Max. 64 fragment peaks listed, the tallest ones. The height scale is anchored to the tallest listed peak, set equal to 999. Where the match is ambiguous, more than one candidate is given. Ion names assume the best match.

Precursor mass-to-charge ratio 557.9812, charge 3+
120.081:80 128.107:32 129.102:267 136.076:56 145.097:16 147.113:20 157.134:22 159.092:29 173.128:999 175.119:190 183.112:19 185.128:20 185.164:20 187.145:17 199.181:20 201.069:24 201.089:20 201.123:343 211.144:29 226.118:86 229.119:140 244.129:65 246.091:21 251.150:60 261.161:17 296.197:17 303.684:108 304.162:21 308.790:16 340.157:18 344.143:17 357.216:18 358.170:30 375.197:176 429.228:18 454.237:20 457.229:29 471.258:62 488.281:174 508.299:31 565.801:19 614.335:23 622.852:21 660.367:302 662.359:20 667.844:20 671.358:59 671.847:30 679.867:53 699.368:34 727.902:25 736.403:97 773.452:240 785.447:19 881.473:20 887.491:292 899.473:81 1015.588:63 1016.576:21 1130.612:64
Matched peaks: a2 at 173.13, b2 at 201.12, y6 at 660.37, y8 at 887.49, y7 at 773.45, y1 at 175.12, y3 at 375.20, y4 at 488.28, internal ID at 229.12, y13(2+) at 736.40, b8 at 899.47, internal DK at 244.13, y10 at 1130.61, y9 at 1015.59, y4-NH3 at 471.26, y12-NH3(2+) at 671.36, y12(2+) at 679.87, y9(2+) at 508.30, y3-NH3 at 358.17, internal IDLD at 457.23, y13-NH3(2+) at 727.90, internal AL-CO at 157.13, y2 at 304.16, b8-H2O at 881.47, internal AL at 185.13, b2-H2O at 183.11, b7 at 785.45, y10(2+) at 565.80, b4 at 429.23, b3-H2O at 296.20, internal DLD at 344.14
Match: SIIDLDKNLTALAER (99%)
Elemental formula: C72H126N20O25
Explained intensity: 76%
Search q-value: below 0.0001
Protein match: RNA-binding transcriptional accessory protein (IGS65_004305, A0AAX1K4J3)
Neutral mass: 1670.922 Da
Residues the ladder does not order: S1-I2, T10-A11

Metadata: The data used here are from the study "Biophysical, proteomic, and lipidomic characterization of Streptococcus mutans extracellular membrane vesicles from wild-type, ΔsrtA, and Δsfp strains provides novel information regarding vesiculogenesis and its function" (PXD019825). Sample from Streptococcus mutans serotype C. Experimental condition: material: cytoplasmic membrane; medium: Terleckyj defined medium; genotype: wild type. Digestion of the proteins employed trypsin. Instrument of acquisition: Q Exactive HF.